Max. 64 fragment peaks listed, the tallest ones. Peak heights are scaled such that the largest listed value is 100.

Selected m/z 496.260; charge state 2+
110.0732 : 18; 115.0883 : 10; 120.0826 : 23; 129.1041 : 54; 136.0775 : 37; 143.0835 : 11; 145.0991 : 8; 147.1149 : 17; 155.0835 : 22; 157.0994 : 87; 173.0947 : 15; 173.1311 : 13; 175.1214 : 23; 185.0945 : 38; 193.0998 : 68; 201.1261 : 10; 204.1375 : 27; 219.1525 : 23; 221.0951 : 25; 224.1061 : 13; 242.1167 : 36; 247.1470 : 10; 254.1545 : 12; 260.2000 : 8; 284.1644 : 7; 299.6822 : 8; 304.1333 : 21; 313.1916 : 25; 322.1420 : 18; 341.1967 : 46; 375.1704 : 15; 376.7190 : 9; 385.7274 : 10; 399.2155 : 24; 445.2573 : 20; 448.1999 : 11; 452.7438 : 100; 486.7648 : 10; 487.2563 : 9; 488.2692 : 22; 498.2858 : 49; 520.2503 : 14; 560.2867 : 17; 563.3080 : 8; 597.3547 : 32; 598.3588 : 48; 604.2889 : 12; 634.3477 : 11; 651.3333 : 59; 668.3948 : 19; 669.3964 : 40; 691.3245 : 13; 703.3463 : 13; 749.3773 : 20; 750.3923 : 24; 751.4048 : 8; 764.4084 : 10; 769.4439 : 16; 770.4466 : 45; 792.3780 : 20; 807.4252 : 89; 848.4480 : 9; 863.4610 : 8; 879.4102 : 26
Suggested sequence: SPGVYFHGK
Est. probability: 0.99
Chemical formula: C47H66N12O12 | Theoretical neutral mass: 990.4923 Da | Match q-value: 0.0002 | Observed mass: 990.505 Da | Order not shown by the fragments: none
Labelled peaks:
110.0732 : 18 "immonium H"; 115.0883 : 10 "?"; 120.0826 : 23 "immonium F"; 129.1041 : 54 "y1-18"; 136.0775 : 37 "immonium Y"; 143.0835 : 11 "?"; 145.0991 : 8 "?"; 147.1149 : 17 "y1"; 155.0835 : 22 "internal PG"; 157.0994 : 87 "a2"; 173.0947 : 15 "?"; 173.1311 : 13 "?"; 175.1214 : 23 "?"; 185.0945 : 38 "b2"; 193.0998 : 68 "?"; 201.1261 : 10 "?"; 204.1375 : 27 "y2"; 219.1525 : 23 "?"; 221.0951 : 25 "?"; 224.1061 : 13 "b3-18"; 242.1167 : 36 "b3"; 247.1470 : 10 "?"; 254.1545 : 12 "internal PGV"; 260.2000 : 8 "?"; 284.1644 : 7 "?"; 299.6822 : 8 "?"; 304.1333 : 21 "?"; 313.1916 : 25 "?"; 322.1420 : 18 "?"; 341.1967 : 46 "y3"; 375.1704 : 15 "?"; 376.7190 : 9 "?"; 385.7274 : 10 "?"; 399.2155 : 24 "?"; 445.2573 : 20 "?"; 448.1999 : 11 "?"; 452.7438 : 100 "y8^2"; 486.7648 : 10 "?"; 487.2563 : 9 "precursor-18^2"; 488.2692 : 22 "y4"; 498.2858 : 49 "?"; 520.2503 : 14 "?"; 560.2867 : 17 "?"; 563.3080 : 8 "?"; 597.3547 : 32 "?"; 598.3588 : 48 "?"; 604.2889 : 12 "?"; 634.3477 : 11 "?"; 651.3333 : 59 "y5"; 668.3948 : 19 "?"; 669.3964 : 40 "?"; 691.3245 : 13 "?"; 703.3463 : 13 "?"; 749.3773 : 20 "?"; 750.3923 : 24 "?"; 751.4048 : 8 "?"; 764.4084 : 10 "?"; 769.4439 : 16 "?"; 770.4466 : 45 "?"; 792.3780 : 20 "?"; 807.4252 : 89 "y7"; 848.4480 : 9 "?"; 863.4610 : 8 "?"; 879.4102 : 26 "?"
Probable co-eluting peptide: ISTMDGVNR, charge 2, m/z 496.75; its peaks: y1 at 175.1214, b2 at 201.1261, y4 at 445.2573, y5 at 560.2867, y6 at 691.3245, y7 at 792.3780, y8 at 879.4102

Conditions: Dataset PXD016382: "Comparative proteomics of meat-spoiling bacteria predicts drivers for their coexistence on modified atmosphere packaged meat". Five meat-spoiling bacteria (Brochothrix thermosphacta and four lactic acid bacteria of the genera Carnobacterium and Leuconostoc) were grown in a meat simulation medium under constant aeration with air, 100% N2, 30% CO2/70% O2 or 30% CO2/70% N2. The study asks how oxygen and carbon dioxide reshape each species' proteome, using label-free quantitative proteomics of exponential-phase cells from triplicate cultures. The sample: material: bacterial cells; medium: meat simulation medium; time: exponential growth phase. Enzyme: trypsin. These are HCD spectra acquired on Q Exactive HF-X.